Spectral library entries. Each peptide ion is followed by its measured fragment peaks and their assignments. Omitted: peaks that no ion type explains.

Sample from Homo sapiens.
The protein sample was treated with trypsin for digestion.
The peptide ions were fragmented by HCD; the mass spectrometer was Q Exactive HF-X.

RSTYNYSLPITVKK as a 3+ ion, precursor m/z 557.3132
129.102 100 y(1)-H2O
130.086 13 y(1)-NH3
136.076 45 imm(Y)
147.113 18 y(1)
275.205 6 y(2)
312.189 5 internal PIT
343.235 10 y(6)^2
475.321 5 y(4)
493.241 4 b(8)^2
508.253 6 b(4)
622.297 19 b(5)
685.460 23 y(6)
785.356 4 b(6)
854.374 8 b(7)-H2O
872.386 9 b(7)
985.467 4 b(8)
Estimated confidence: 0.99

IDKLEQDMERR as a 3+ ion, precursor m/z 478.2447
101.071 19 imm(Q)
102.055 49 imm(E)
112.087 20 imm(R-NH3)
166.113 12 y(2)^2
175.119 74 y(1)
201.123 25 a(2)
211.106 21 b(2)-H2O
296.154 25 y(4)^2
331.219 12 y(2)
402.208 23 y(9)^3
417.695 14 y(6)^2
440.548 17 y(10)^3
482.216 22 y(7)^2
538.759 77 y(8)^2
602.808 78 y(9)^2
660.322 100 y(10)^2
Estimated confidence: 0.99